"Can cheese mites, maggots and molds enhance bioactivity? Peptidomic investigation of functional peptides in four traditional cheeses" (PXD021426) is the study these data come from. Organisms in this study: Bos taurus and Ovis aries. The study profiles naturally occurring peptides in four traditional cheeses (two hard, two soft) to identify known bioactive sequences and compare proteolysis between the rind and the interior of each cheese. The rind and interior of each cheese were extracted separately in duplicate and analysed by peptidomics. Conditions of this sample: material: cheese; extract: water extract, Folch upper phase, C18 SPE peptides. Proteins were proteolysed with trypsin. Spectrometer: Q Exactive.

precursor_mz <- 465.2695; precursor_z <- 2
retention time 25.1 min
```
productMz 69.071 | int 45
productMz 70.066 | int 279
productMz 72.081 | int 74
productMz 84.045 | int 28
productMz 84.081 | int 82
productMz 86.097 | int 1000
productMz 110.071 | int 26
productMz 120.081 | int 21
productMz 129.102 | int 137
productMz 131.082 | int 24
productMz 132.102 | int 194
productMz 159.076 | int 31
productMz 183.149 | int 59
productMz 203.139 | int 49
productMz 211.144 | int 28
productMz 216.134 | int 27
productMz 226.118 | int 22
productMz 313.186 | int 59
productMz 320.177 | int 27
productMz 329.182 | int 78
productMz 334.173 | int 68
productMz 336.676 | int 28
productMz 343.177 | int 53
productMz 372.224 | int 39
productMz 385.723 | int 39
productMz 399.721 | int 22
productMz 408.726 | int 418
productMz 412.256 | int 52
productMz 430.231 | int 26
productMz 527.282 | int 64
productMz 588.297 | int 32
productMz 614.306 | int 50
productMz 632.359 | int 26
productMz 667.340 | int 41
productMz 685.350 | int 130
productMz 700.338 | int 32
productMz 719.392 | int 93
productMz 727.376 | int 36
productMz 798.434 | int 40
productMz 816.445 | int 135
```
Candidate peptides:
1) IPSKVDSAL | 0.98
Calculated monoisotopic mass: 928.5229 Da
Order not fixed by the main ion series: K4-S7
Interpreted peaks:
```
productMz 69.071 | int 45 | label ?
productMz 70.066 | int 279 | label immonium P
productMz 72.081 | int 74 | label immonium V
productMz 84.045 | int 28 | label ?
productMz 84.081 | int 82 | label immonium K-17
productMz 86.097 | int 1000 | label immonium L/I
productMz 110.071 | int 26 | label ?
productMz 120.081 | int 21 | label ?
productMz 129.102 | int 137 | label ?
productMz 131.082 | int 24 | label internal SA-28
productMz 132.102 | int 194 | label y1
productMz 159.076 | int 31 | label internal SA
productMz 183.149 | int 59 | label a2
productMz 203.139 | int 49 | label y2
productMz 211.144 | int 28 | label b2
productMz 216.134 | int 27 | label internal SK
productMz 226.118 | int 22 | label ?
productMz 313.186 | int 59 | label internal PSK
productMz 320.177 | int 27 | label ?
productMz 329.182 | int 78 | label ?
productMz 334.173 | int 68 | label ?
productMz 336.676 | int 28 | label ?
productMz 343.177 | int 53 | label ?
productMz 372.224 | int 39 | label ?
productMz 385.723 | int 39 | label ?
productMz 399.721 | int 22 | label b8(2+)
productMz 408.726 | int 418 | label y8(2+)
productMz 412.256 | int 52 | label internal PSKV
productMz 430.231 | int 26 | label internal SKVD
productMz 527.282 | int 64 | label internal PSKVD
productMz 588.297 | int 32 | label ?
productMz 614.306 | int 50 | label ?
productMz 632.359 | int 26 | label y6
productMz 667.340 | int 41 | label ?
productMz 685.350 | int 130 | label ?
productMz 700.338 | int 32 | label ?
productMz 719.392 | int 93 | label y7
productMz 727.376 | int 36 | label ?
productMz 798.434 | int 40 | label b8
productMz 816.445 | int 135 | label y8
```